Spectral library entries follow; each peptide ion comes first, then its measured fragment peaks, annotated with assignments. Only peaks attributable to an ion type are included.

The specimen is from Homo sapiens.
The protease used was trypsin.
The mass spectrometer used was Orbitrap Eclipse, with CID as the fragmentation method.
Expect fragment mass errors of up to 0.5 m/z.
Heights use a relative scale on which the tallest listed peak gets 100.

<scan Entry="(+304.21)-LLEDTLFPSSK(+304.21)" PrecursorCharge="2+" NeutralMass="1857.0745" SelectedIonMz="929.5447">
<MZ>418.36 451.23 531.40 538.29 660.38 722.54 723.46 775.47 776.48 848.58 869.47 870.60 876.70 982.76 989.69 1083.77 1136.70</MZ>
<relInt>14 15 9 10 7 100 45 38 21 7 25 13 26 8 18 20 18</relInt>
<ion>"b1" "y1" "b2" "y2" "b3" "y4" "y4 isotope" "b4" "b4 isotope" "a5" "y5" "y5 isotope" "b5" "y6" "b6" "y7" "b7"</ion>
</scan>
Match confidence: confident

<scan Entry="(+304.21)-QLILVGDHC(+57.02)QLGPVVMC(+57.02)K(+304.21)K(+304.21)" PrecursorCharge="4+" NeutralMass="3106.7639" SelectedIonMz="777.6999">
<MZ>451.38 452.40 522.42 588.04 591.04 637.59 659.53 660.70 671.09 689.48 734.87 764.16 791.62 820.16 871.68 872.61 884.47 886.80 918.27 1043.68</MZ>
<relInt>32 6 33 10 9 8 13 6 17 26 15 47 8 100 8 5 6 60 7 15</relInt>
<ion>"y1" "y1 isotope" "y3++ or b7++" "y4++" "b8++" "y5++" "b3" "b3 isotope" "b9++" "y12+++" "b10++" "y8++" "b11++" "b12++" "b5" "b5 isotope" "y10++" "b18+++" "b14++" "y3 or b7"</ion>
</scan>
Match confidence: confident

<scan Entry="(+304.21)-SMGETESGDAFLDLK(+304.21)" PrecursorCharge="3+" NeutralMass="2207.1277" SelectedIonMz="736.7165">
<MZ>451.35 452.35 523.23 564.43 565.50 600.08 635.57 661.54 679.47 680.44 700.06 709.38 710.45 765.71 792.53 793.65 939.49 940.51</MZ>
<relInt>100 16 5 54 9 12 58 6 37 16 10 52 11 26 24 13 20 11</relInt>
<ion>"y1" "y1 isotope" "b2" "y2" "y2 isotope" "b9++" "y9++ or b10++" "y3-H2O" "y3" "y3 isotope" "y10++ or b11-H2O++" "b4" "b4 isotope" "b12++" "y4" "y4 isotope" "b6" "b6 isotope"</ion>
</scan>
Match confidence: confident

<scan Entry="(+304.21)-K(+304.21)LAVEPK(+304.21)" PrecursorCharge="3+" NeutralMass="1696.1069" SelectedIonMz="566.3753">
<MZ>339.45 369.30 451.33 480.82 510.89 548.40 549.45 575.43 677.36 737.57 960.65 961.54 1149.82</MZ>
<relInt>10 92 22 7 17 100 11 15 8 20 59 7 10</relInt>
<ion>"y3++" "b1++" "y1" "y6++" "b4++" "y2" "y2 isotope" "b5++" "y3" "b1" "y6" "y6 isotope" "b5"</ion>
</scan>
Match confidence: fairly confident